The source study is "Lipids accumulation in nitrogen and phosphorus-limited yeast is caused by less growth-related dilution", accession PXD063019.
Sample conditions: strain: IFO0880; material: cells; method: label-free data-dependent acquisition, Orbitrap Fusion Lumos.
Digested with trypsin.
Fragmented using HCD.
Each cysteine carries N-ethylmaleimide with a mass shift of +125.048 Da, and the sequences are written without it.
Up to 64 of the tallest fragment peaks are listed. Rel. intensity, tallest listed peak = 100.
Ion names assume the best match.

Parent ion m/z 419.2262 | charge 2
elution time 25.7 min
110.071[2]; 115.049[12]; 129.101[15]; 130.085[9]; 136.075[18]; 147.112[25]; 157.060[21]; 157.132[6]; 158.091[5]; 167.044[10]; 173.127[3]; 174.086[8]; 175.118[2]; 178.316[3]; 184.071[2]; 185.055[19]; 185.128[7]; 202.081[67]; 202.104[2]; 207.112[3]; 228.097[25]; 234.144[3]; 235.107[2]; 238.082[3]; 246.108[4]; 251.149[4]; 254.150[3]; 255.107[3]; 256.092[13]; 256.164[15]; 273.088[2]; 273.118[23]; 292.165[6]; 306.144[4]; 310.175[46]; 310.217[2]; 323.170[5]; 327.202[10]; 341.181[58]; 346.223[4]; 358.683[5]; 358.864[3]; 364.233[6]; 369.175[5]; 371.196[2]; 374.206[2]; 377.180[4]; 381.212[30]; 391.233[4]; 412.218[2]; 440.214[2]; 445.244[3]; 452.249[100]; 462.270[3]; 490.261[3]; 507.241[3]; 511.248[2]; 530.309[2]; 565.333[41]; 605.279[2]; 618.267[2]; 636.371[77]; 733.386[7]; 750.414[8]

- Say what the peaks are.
  129.101: y1-H2O
130.085: y1-NH3
136.075: immonium Y
147.112: y1
157.132: AL-CO internal
174.086: a2
184.071: b2-H2O
185.055: b2-NH3
185.128: AL internal
202.081: b2
207.112: AY-CO internal
235.107: AY internal
255.107: b3-H2O
256.092: b3-NH3
256.164: ALA internal
273.118: b3
292.165: y2-H2O
306.144: AAY internal
310.175: y2
327.202: ALAA internal
369.175: b4-NH3
381.212: y3
440.214: b5-NH3
452.249: y4
511.248: b6-NH3
565.333: y5
636.371: y6
733.386: y7-NH3
750.414: y7

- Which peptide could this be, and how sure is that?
  SNALAAYK - 99%

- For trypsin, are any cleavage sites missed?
  The peptide contains none.

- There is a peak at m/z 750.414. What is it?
  You are looking at y7 at m/z 750.414, which corresponds to the last 7 residues (NALAAYK), charge 1+.